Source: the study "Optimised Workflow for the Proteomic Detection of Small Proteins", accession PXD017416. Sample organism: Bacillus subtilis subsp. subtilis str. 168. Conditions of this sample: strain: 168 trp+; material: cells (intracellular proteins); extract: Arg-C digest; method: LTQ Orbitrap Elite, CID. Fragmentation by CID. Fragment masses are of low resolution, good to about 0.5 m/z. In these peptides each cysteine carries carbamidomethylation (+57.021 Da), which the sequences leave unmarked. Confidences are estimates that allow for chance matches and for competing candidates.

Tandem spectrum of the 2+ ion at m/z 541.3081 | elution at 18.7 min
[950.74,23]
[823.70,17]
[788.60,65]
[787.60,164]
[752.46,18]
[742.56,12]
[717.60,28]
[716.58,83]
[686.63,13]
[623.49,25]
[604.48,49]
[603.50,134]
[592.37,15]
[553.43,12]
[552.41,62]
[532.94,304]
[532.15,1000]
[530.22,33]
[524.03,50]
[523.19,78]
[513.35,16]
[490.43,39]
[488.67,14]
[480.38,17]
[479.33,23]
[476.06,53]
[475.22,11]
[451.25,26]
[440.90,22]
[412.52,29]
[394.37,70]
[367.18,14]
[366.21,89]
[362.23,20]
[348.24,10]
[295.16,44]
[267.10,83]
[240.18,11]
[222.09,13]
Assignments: 490.43 y5, 603.50 y6 +I, 716.58 y7 +I, 787.60 y8 +A, 394.37 y8 2+, 950.74 y9 +Y, 476.06 y9 2+, 295.16 b2 +MY, 366.21 b3 +A, 479.33 b4 +I, 592.37 b5 +I, 348.24 b3-H2O, 267.10 a2, 451.25 a4, 532.15 parent-H2O 2+, 367.18 b3 isotope, 604.48 y6 isotope, 717.60 y7 isotope, 788.60 y8 isotope
Suggested sequence: MYAIIKTGGK [99%]
Mods: none | Theoretical neutral mass: 1080.6002 Da | Error: +1.4 ppm | Bonds covered: 5 of 9 | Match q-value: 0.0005 | Protein match: Large ribosomal subunit protein bL21 (rplU, P26908) | Position in protein: 1-10 | Species: Bacillus subtilis | Precursor neutral mass: 1080.602 Da